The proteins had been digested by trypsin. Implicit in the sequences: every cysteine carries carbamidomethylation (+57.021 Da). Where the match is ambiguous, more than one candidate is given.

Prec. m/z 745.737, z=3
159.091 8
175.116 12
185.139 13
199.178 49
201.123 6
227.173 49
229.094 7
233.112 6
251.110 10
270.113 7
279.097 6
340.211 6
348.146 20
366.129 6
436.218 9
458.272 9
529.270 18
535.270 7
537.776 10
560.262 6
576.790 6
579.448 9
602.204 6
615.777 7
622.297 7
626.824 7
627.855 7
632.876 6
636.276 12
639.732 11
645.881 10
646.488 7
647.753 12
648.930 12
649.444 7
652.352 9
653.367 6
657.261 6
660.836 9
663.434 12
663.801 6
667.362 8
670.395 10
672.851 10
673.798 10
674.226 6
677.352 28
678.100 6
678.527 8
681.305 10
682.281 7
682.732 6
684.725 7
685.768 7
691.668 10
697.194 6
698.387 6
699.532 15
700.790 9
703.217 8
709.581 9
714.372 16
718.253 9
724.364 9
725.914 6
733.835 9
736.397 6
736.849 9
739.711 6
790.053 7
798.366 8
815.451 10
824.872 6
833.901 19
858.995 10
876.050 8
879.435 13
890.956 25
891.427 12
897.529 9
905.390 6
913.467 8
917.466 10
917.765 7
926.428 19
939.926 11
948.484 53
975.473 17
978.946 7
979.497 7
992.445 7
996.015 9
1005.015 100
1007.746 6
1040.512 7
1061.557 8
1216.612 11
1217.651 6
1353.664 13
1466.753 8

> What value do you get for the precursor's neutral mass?
The calculation (m/z − 1.00728) × 3 returns 2234.189 Da.

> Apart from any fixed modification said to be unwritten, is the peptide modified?
Modifications to report: none.

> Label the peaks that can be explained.
175.116 -> y1; 199.178 -> a2; 227.173 -> b2; 458.272 -> y4; 815.451 -> y8; 890.956 -> y16(2+); 948.484 -> y17(2+); 975.473 -> y9; 996.015 -> y18-H2O(2+); 1005.015 -> y18(2+); 1061.557 -> y19(2+); 1216.612 -> y11; 1353.664 -> y12; 1466.753 -> y13

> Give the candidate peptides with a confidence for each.
LLLDNTVLHQLCTGQASPVR (prob. 99%)

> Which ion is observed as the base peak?
The identity of the m/z 1005.015 peak is y18(2+): the last 18 residues (LDNTVLHQLCTGQASPVR), charge 2+.

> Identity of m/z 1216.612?
m/z: 1216.612 | Ion: y11 | Description: the last 11 residues (QLCTGQASPVR), charge 1+

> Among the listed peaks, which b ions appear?
b2.